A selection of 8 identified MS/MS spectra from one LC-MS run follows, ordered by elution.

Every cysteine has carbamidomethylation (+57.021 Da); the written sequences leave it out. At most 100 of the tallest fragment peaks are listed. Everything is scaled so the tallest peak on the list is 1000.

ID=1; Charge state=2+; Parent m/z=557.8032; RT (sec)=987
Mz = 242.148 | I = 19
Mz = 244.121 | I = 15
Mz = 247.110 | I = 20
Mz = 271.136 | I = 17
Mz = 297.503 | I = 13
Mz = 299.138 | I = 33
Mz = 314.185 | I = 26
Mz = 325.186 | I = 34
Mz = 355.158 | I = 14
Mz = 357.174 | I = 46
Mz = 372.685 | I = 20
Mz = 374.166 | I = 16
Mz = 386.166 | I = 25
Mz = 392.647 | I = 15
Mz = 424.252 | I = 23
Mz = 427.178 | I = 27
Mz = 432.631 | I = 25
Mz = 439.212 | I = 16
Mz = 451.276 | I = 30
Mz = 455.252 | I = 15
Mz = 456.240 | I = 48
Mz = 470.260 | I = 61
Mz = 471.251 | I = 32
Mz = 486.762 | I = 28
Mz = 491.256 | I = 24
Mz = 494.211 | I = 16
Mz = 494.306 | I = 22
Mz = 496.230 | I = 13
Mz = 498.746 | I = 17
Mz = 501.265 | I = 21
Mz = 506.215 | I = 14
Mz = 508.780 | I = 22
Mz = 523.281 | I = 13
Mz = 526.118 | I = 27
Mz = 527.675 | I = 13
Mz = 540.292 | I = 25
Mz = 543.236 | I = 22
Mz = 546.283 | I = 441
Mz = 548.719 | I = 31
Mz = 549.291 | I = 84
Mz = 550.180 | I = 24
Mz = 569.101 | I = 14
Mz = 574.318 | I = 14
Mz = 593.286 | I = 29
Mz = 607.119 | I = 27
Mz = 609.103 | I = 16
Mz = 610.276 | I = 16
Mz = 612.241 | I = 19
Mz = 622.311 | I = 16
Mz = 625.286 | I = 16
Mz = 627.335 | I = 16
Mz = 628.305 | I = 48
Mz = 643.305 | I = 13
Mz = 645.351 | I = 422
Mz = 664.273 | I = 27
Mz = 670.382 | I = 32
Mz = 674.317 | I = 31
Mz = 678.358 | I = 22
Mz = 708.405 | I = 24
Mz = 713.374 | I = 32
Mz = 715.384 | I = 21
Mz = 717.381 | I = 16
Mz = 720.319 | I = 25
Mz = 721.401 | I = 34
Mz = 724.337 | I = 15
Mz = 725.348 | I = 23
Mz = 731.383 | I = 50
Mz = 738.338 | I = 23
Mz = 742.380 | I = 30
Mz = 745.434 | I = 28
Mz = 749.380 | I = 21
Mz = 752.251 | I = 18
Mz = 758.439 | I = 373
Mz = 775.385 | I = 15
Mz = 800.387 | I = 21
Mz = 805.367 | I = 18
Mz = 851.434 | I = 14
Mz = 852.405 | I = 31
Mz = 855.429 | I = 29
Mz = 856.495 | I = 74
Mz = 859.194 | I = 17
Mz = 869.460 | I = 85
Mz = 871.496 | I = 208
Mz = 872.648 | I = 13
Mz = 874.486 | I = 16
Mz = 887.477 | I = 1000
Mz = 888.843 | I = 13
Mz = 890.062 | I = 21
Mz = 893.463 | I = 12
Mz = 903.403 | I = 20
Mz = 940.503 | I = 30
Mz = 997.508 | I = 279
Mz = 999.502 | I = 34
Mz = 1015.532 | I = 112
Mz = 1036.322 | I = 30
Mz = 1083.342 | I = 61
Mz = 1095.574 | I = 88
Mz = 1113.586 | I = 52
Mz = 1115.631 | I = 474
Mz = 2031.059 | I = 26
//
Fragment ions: int. VGN = 271.136, b_3 = 357.174, int. VGND = 386.166, b_4 = 470.260, y_4-H2O = 471.251, y_5 = 546.283, precursor-NH3++ = 549.291, y_6-H2O = 627.335, y_6 = 645.351, y_7 = 758.439, y_8-H2O = 869.460, y_8 = 887.477, y_9 = 1015.532
Peptide: VQEIVGNDIK
Match confidence: 99%
Could also be: none
Monoisotopic mass: 1113.6030 Da
Precursor mass error: -10.0 ppm
Backbone bonds with an ion: 5 of 9

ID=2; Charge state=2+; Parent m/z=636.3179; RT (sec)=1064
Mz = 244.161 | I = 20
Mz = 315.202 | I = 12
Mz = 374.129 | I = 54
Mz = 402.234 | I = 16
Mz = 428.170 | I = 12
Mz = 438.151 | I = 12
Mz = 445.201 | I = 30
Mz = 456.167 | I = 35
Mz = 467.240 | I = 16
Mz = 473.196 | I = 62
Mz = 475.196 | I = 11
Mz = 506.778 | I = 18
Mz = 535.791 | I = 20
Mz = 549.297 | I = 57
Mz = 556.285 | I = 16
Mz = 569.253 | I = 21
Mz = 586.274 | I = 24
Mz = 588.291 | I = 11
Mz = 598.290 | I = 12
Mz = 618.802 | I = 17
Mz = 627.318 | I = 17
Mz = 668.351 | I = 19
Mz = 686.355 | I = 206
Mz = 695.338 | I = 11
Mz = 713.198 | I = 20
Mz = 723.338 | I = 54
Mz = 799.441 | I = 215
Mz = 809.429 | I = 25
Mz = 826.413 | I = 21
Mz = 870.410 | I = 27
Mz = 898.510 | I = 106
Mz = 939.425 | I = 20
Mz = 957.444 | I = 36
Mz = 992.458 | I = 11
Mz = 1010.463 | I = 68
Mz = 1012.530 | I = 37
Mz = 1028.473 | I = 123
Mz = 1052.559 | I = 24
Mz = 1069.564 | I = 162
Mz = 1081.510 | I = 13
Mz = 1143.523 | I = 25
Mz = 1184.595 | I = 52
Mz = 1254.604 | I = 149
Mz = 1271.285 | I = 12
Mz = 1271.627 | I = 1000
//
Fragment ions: y_2 = 244.161, y_3 = 315.202, b_4 = 374.129, y_4 = 402.234, a_5 = 445.201, b_5-NH3 = 456.167, b_5 = 473.196, y_9++ = 506.778, y_5 = 549.297, b_6-NH3 = 569.253, b_6 = 586.274, precursor-H2O++ = 627.318, y_6-H2O = 668.351, y_6 = 686.355, a_7 = 695.338, b_7 = 723.338, y_7 = 799.441, b_8 = 870.410, y_8 = 898.510, b_9-H2O = 939.425, b_9 = 957.444, b_10-H2O = 1010.463, b_10 = 1028.473, y_10-NH3 = 1052.559, y_10 = 1069.564, y_11 = 1184.595, precursor = 1271.627
Peptide: SDGNVIHFSAPK
Match confidence: 99%
Could also be: none
Monoisotopic mass: 1270.6306 Da
Precursor mass error: -7.3 ppm
Backbone bonds with an ion: 10 of 11

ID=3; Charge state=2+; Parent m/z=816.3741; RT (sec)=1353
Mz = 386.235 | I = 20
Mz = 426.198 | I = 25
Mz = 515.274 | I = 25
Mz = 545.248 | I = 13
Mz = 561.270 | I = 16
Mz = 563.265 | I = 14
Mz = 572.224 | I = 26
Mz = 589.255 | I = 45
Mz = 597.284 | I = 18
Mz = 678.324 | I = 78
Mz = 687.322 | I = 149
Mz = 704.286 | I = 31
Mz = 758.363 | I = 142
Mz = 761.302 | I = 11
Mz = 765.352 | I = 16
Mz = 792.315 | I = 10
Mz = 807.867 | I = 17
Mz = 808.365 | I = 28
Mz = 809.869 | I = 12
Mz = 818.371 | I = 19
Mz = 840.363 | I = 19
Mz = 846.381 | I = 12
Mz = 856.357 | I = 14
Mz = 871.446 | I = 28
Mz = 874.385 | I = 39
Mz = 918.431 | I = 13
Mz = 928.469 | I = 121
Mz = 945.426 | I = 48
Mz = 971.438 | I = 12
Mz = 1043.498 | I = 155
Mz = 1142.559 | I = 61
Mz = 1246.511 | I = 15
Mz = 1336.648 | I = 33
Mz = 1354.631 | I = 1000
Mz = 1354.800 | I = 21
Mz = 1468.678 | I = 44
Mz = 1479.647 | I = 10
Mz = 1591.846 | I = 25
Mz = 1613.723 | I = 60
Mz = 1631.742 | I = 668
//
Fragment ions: y_4 = 386.235, int. NPDV = 426.198, y_5 = 515.274, y_12-NH3++ = 563.265, b_5-NH3 = 572.224, b_5 = 589.255, int. PDVDGL = 597.284, y_7 = 687.322, b_6 = 704.286, y_8 = 758.363, b_7 = 761.302, precursor-NH3++ = 807.867, precursor-NH3++ 13C = 808.365, y_9 = 871.446, b_8 = 874.385, y_10 = 928.469, b_9 = 945.426, y_11 = 1043.498, y_12 = 1142.559, b_12 = 1246.511, y_14-H2O = 1336.648, y_14 = 1354.631, y_15 = 1468.678, precursor = 1631.742
Peptide: YNPDVDGLAGDEPAAK
Match confidence: 99%
Could also be: none
Monoisotopic mass: 1630.7475 Da
Precursor mass error: -8.5 ppm
Backbone bonds with an ion: 10 of 15

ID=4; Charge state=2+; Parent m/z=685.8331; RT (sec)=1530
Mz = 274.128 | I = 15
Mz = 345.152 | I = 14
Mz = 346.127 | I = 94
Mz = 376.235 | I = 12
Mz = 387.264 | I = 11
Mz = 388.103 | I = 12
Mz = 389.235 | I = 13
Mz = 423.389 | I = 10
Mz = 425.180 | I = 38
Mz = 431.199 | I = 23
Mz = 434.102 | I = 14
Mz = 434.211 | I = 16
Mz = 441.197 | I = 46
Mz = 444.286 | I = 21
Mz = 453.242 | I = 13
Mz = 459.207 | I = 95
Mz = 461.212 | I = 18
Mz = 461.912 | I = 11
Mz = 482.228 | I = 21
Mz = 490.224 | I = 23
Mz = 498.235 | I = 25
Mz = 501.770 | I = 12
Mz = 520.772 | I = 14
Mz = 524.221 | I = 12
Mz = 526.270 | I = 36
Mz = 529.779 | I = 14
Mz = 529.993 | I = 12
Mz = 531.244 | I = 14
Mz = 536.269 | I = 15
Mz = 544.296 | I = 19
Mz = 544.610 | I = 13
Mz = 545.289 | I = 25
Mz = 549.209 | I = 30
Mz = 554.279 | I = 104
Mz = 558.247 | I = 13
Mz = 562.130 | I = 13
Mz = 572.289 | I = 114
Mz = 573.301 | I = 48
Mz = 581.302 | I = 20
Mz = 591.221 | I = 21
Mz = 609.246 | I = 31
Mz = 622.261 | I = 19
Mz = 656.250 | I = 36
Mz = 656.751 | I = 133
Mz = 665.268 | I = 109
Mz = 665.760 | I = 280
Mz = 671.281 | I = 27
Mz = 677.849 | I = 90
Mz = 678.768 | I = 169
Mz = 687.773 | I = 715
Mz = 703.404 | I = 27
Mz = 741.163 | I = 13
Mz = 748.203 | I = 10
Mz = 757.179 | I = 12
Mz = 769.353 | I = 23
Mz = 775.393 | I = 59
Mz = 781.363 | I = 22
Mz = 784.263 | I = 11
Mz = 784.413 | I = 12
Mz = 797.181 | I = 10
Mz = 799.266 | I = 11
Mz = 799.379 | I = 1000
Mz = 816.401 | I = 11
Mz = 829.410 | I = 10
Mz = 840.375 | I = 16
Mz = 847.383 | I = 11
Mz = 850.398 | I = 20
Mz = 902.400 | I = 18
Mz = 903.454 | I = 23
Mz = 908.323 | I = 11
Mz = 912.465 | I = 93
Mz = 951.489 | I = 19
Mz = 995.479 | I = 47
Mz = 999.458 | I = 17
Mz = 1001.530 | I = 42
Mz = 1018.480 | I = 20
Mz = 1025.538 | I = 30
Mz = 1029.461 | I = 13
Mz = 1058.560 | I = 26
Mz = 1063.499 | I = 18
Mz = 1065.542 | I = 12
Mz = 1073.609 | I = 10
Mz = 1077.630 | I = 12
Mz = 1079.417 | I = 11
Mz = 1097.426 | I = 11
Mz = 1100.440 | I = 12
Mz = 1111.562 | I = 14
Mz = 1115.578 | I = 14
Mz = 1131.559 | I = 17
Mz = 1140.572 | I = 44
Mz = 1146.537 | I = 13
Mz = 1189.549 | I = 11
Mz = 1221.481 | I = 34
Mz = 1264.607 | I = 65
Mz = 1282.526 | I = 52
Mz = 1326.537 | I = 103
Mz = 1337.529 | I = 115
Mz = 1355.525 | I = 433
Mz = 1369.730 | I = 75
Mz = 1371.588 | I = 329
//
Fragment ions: b_3 = 346.127, b_4-H2O = 441.197, b_4 = 459.207, a_5 = 544.296, b_5-H2O = 554.279, b_5 = 572.289, y_7-H2O = 781.363, y_7 = 799.379, y_8 = 912.465, y_9 = 1025.538, y_10 = 1140.572
Peptide: TEDLLPPDDVEK
Match confidence: 90%
Could also be: none
Monoisotopic mass: 1369.6613 Da
Precursor mass error: -7.0 ppm
Backbone bonds with an ion: 4 of 11

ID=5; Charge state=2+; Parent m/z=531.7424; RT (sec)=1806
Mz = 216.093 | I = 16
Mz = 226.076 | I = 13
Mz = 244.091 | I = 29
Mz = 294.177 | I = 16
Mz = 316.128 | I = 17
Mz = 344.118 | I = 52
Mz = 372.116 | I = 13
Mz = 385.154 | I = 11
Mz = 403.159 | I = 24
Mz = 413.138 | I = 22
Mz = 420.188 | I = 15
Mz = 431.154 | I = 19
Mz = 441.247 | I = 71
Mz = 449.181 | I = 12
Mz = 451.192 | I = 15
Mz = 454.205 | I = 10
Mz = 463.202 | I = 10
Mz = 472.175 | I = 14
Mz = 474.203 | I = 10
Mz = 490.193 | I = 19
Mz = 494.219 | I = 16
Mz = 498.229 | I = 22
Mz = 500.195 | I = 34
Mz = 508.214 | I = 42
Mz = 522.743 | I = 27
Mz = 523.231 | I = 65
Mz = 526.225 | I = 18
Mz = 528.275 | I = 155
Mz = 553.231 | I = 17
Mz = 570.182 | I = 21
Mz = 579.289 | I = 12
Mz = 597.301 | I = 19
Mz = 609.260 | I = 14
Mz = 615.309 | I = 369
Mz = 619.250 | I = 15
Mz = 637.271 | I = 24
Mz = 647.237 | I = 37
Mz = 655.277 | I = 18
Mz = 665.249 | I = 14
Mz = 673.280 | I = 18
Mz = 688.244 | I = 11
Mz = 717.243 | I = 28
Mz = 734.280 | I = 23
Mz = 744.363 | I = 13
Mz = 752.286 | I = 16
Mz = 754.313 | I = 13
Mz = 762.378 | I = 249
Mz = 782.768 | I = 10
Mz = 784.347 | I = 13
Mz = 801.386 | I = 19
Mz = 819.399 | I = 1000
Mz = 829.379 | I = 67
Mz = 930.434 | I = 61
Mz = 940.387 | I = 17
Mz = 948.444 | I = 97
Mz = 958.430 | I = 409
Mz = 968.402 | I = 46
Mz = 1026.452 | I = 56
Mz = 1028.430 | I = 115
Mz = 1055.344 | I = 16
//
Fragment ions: b_2 = 244.091, y_2 = 294.177, b_4-NH3 = 431.154, y_3 = 441.247, precursor-H2O++ = 522.743, precursor-NH3++ = 523.231, y_4 = 528.275, y_5-H2O = 597.301, y_5 = 615.309, y_6-H2O = 744.363, b_7-NH3 = 752.286, y_6 = 762.378, y_7-H2O = 801.386, y_7 = 819.399, y_8-H2O = 930.434, y_8 = 948.444
Peptide: NEGFSSFFK
Match confidence: 99%
Could also be: none
Monoisotopic mass: 1061.4818 Da
Precursor mass error: -10.9 ppm
Backbone bonds with an ion: 7 of 8

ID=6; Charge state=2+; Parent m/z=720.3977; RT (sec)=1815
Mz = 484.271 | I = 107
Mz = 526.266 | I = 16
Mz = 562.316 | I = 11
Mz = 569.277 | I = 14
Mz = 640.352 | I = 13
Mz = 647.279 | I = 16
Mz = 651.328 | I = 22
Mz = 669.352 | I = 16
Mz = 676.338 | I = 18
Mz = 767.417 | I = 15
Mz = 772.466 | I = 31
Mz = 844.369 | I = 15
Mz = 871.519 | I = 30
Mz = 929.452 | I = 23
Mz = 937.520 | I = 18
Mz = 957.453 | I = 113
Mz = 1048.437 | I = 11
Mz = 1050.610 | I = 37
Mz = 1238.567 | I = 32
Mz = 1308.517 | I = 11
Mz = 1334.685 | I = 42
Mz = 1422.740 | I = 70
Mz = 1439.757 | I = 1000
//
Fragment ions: b_5 = 569.277, b_6-NH3 = 651.328, b_7 = 767.417, y_7 = 772.466, y_8 = 871.519, b_9 = 937.520, b_10 = 1050.610
Peptide: FGLNHVVGLIENK
Match confidence: 90%
Could also be: none
Monoisotopic mass: 1438.7932 Da
Precursor mass error: -8.6 ppm
Backbone bonds with an ion: 5 of 12

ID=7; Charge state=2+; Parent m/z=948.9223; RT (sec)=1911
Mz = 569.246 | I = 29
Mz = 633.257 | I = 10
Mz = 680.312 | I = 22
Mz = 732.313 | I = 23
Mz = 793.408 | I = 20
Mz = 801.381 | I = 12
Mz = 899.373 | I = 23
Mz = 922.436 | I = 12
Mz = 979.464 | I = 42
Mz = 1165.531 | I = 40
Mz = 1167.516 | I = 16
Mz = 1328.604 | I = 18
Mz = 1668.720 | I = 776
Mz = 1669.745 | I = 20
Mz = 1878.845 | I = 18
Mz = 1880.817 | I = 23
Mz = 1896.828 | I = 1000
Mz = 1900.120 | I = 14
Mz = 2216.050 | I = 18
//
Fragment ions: b_5 = 569.246, y_5 = 680.312, b_6 = 732.313, y_6 = 793.408, y_15++ = 899.373, y_7 = 922.436, y_8 = 979.464, y_10 = 1165.531, y_11 = 1328.604, y_14 = 1668.720, precursor = 1896.828
Peptide: VEPDQYGEGEISMWTR
Match confidence: 90%
Could also be: none
Monoisotopic mass: 1895.8360 Da
Precursor mass error: -3.1 ppm
Backbone bonds with an ion: 8 of 15

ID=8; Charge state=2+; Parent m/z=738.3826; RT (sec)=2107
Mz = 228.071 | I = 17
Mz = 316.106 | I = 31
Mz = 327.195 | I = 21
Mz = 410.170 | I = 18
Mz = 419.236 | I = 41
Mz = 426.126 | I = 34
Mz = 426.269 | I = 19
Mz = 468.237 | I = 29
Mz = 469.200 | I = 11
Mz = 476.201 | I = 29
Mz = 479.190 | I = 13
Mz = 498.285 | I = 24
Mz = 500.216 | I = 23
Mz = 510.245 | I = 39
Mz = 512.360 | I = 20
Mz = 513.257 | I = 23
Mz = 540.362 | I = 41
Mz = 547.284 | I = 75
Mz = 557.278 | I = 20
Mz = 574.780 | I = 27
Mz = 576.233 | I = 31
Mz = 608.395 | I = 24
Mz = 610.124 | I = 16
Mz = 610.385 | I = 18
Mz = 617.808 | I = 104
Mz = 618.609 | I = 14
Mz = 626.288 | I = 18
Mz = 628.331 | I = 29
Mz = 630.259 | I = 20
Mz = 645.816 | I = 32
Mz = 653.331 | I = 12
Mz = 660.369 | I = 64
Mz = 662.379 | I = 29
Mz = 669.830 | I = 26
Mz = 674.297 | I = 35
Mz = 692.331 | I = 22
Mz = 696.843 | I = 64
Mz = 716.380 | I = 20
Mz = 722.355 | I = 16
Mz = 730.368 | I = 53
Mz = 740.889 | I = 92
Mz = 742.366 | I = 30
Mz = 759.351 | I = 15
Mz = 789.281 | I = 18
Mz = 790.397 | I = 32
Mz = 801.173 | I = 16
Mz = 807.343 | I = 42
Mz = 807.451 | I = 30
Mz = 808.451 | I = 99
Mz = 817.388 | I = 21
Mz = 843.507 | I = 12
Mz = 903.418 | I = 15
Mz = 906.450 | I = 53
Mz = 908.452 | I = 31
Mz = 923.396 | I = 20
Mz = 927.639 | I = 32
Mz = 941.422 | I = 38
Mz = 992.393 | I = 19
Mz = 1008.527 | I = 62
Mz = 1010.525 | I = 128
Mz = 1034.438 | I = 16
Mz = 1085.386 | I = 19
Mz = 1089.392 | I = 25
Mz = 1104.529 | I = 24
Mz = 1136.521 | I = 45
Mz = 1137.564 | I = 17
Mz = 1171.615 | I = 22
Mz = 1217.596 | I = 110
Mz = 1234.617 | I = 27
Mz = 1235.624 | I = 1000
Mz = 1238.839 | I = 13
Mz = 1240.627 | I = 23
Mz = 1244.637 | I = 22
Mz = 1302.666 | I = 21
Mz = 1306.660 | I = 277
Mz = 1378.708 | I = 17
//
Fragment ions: y_3 = 419.236, b_5 = 468.237, y_10++ = 617.808, y_11++ = 653.331, y_5 = 660.369, y_6 = 807.451, y_8 = 1008.527, y_9 = 1137.564, y_10-NH3 = 1217.596, y_10 = 1234.617
Peptide: VAAPESNFLQLMR
Match confidence: 90%
Could also be: none
Monoisotopic mass: 1474.7602 Da
Precursor mass error: -6.5 ppm
Backbone bonds with an ion: 7 of 12

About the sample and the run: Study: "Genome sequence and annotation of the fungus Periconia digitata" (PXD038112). Sample source (organism): Periconia digitata. Sample details: strain: Y3 (CNCM I-4278); material: mycelium. The proteins underwent trypsin digestion. Data were collected on timsTOF Pro.